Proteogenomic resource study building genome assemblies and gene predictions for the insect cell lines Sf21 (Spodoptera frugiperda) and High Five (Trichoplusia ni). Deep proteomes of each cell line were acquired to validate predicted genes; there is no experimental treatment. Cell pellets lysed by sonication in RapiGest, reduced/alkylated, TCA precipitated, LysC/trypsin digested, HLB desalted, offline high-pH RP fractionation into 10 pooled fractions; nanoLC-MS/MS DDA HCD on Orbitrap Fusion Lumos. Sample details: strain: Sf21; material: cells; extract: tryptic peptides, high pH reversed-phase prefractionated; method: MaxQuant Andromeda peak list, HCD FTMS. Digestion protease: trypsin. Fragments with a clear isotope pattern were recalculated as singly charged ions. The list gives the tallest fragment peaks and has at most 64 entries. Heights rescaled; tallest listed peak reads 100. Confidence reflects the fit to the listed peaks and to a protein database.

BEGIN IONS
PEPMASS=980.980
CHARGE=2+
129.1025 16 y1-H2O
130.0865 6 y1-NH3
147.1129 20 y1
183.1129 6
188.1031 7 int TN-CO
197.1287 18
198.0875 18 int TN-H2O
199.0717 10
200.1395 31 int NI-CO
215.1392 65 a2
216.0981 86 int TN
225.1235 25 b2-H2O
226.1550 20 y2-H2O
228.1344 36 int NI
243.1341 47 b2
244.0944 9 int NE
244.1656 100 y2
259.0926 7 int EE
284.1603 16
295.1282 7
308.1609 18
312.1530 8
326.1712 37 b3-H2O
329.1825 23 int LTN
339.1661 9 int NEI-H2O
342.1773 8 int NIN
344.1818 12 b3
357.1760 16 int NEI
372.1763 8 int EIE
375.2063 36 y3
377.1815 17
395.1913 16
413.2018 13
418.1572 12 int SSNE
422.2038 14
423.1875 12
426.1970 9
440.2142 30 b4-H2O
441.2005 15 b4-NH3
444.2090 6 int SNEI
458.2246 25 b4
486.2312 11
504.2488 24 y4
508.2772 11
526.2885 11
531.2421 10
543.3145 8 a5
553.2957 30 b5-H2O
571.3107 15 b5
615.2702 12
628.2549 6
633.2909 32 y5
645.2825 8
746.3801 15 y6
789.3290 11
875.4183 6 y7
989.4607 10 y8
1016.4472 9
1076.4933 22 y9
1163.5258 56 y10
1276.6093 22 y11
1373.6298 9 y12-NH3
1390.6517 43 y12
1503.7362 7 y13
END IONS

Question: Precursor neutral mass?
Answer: It is 1959.945 Da, since (m/z − 1.00728) × 2 gives that value.

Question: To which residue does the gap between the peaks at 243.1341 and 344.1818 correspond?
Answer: The difference is 101.0477, which corresponds to threonine (T), residue mass 101.0477.

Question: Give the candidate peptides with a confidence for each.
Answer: {"ELTNINLSSNEIEEMPK": "99%"}